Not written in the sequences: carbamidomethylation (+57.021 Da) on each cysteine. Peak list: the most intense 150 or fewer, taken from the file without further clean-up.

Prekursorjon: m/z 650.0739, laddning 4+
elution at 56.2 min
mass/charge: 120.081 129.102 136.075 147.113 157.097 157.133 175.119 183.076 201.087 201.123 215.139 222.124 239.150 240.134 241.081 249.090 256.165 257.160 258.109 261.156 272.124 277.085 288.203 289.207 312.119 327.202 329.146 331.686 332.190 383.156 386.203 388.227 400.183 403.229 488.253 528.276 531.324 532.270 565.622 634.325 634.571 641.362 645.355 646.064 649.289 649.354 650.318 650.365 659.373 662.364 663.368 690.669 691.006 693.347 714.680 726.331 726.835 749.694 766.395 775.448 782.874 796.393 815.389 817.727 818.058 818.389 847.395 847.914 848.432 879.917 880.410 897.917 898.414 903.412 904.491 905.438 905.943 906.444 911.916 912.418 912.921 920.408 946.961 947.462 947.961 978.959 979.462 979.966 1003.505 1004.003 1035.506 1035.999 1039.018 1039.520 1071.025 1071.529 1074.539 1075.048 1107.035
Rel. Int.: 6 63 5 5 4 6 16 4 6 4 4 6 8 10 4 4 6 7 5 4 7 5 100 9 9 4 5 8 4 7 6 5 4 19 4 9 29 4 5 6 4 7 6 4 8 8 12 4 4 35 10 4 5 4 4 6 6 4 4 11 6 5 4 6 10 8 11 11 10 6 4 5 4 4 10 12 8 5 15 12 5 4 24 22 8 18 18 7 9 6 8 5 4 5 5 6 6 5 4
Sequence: KQEAAIM[Oxidation]DYNRDIEEIMKDIR
ID confidence: 0.99
Other contenders: none in contention
Mods: oxidation on M7; Share of listed intensity explained: 67%; Measured neutral mass: 2596.266 Da; Order not shown by the fragments: K1-Q2, N10-D12
Matched peaks:
* 175.12 = y1
* 288.20 = y2
* 403.23 = y3
* 531.32 = y4
* 662.36 = y5
* 331.69 = y5^2+
* 775.45 = y6
* 388.23 = y6^2+
* 904.49 = y7
* 766.40 = y12^2+
* 565.62 = y13^3+
* 905.44 = y14^2+
* 978.96 = y15^2+
* 1035.51 = y16^2+
* 690.67 = y16^3+
* 1071.03 = y17^2+
* 257.16 = b2
* 386.20 = b3
* 528.28 = b5
* 641.36 = b6
* 726.33 = b12^2+
* 782.87 = b13^2+
* 847.40 = b14^2+
* 911.92 = b15^2+
* 946.96 = y15-CH4SO^2+
* 1003.51 = y16-CH4SO^2+
* 1039.02 = y17-CH4SO^2+
* 239.15 = b2-H2O
* 240.13 = b2-NH3
* 120.08 = b2-H2O^2+
* 183.08 = internal EA-H2O
* 201.09 = internal EA
* 256.17 = internal AAI
* 258.11 = internal QE
* 272.12 = internal EAA
* 329.15 = internal QEA
* 400.18 = internal QEAA
* 488.25 = internal IMKD
* 136.08 = imm(Y)
* 289.21 = y2 isotope
* 332.19 = y5^2+ isotope
* 663.37 = y5 isotope
* 691.01 = y16^3+ isotope
* 726.84 = b12^2+ isotope
* 905.94 = y14^2+ isotope
* 906.44 = y14^2+ 2nd isotope
* 912.42 = b15^2+ isotope
* 912.92 = b15^2+ 2nd isotope
* 947.46 = y15-CH4SO^2+ isotope
* 947.96 = y15-CH4SO^2+ 2nd isotope
* 979.46 = y15^2+ isotope
* 979.97 = y15^2+ 2nd isotope
* 1004.00 = y16-CH4SO^2+ isotope
* 1036.00 = y16^2+ isotope
* 1039.52 = y17-CH4SO^2+ isotope
* 1071.53 = y17^2+ isotope

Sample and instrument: Sample species: Homo sapiens. Recorded for this sample: clinical group: histologically normal; time: fetal; material: testis; extract: basic reversed-phase peptide fractionation; method: basic reversed-phase fractionation, LTQ Orbitrap Elite; fraction: 05. Protease used: trypsin. The fragments were produced by HCD.